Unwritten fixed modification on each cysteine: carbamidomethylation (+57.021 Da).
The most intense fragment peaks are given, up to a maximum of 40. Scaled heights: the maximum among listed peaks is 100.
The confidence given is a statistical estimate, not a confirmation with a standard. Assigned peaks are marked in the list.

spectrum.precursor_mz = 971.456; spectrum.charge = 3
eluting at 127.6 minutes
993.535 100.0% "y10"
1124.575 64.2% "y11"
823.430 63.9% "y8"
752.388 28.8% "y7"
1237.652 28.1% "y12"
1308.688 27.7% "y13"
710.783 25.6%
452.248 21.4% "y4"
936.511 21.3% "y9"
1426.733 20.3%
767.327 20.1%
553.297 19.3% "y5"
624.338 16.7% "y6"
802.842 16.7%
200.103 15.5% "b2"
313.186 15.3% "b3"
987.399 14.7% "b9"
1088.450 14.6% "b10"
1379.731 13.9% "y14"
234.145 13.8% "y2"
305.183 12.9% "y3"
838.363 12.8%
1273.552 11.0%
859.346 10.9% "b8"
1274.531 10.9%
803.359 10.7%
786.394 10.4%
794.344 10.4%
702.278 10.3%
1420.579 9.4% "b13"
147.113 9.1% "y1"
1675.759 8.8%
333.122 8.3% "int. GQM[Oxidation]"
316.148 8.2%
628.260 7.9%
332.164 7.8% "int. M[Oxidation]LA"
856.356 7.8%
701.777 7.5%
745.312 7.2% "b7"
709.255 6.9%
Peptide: QAIDDDSNQTGQM[Oxidation]LAALMGIAQATFASK - probable
Calculated mass: 2911.3692 Da
Matched intensity: 73%
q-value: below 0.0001
Observed mass: 2911.346 Da
Residues whose order the peaks leave open: Q1-A2, D4-S7, G11-M13

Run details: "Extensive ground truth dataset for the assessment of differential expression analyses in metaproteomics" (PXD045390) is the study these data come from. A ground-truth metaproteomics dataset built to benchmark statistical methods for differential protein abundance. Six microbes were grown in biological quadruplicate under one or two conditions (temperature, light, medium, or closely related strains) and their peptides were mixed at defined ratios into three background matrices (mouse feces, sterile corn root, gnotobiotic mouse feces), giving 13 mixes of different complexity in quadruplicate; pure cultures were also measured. The protein sample was treated with trypsin for digestion. The spectra come from Orbitrap Exploris 480, and fragmentation was by HCD.